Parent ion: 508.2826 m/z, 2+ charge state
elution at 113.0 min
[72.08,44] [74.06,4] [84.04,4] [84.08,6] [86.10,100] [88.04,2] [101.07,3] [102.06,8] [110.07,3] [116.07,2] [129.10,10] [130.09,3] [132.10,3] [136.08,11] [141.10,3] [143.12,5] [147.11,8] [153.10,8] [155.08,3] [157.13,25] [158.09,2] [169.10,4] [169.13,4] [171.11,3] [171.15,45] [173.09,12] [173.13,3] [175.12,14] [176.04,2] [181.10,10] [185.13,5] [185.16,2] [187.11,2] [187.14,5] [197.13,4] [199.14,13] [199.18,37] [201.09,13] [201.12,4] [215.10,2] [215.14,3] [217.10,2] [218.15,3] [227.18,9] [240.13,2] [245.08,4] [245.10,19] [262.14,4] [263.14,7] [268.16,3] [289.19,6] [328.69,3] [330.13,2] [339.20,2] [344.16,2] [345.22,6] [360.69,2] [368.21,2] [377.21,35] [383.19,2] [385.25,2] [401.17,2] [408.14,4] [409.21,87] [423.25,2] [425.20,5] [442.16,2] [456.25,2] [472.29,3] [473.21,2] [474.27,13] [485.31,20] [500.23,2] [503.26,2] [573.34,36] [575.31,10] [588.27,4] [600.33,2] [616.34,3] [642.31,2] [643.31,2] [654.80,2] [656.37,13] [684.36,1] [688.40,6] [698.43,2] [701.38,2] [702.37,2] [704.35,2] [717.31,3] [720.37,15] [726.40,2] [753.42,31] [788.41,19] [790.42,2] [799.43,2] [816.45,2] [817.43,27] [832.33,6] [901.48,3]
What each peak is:
m/z 175.12: y1 +R
m/z 345.22: y3 +AV
m/z 474.27: y4 +E
m/z 573.34: y5 +V
m/z 720.37: y6 +M[Oxidation]
m/z 360.69: y6^2
m/z 817.43: y7 +P
m/z 409.21: y7^2
m/z 199.14: b2 +VV
m/z 158.09: y1-NH3
m/z 456.25: y4-H2O
m/z 656.37: y6-CH4SO
m/z 328.69: y6-CH4SO^2
m/z 753.42: y7-CH4SO
m/z 377.21: y7-CH4SO^2
m/z 171.15: a2
m/z 344.16: internal-VPM[Oxidation]
m/z 473.21: internal-PM[Oxidation]VE
m/z 643.31: internal-PM[Oxidation]VEAV
m/z 72.08: imm V
m/z 84.04: imm E-H2O
m/z 102.06: imm E
Peptide candidates:
1) VVPM[Oxidation]VEAVR, probability 0.99
Modifications: oxidation on M4
Elemental formula: C44H78N12O13S
Precursor error: -2.5 ppm
Explained intensity: 45%
Cleavages seen: 6 of 8
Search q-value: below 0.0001
Protein: Apolipoprotein A-Ia (apoa1a, O42363)
Protein's organism: Danio rerio
Precursor neutral mass: 1014.551 Da
Order not fixed by the main ion series: A7-V8

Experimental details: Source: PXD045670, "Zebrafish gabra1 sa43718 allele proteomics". The origin of the sample is Danio rerio. Sample conditions: material: whole brain homogenate. The peptides come from proteins digested with trypsin. Mass spectrometer used: Q Exactive.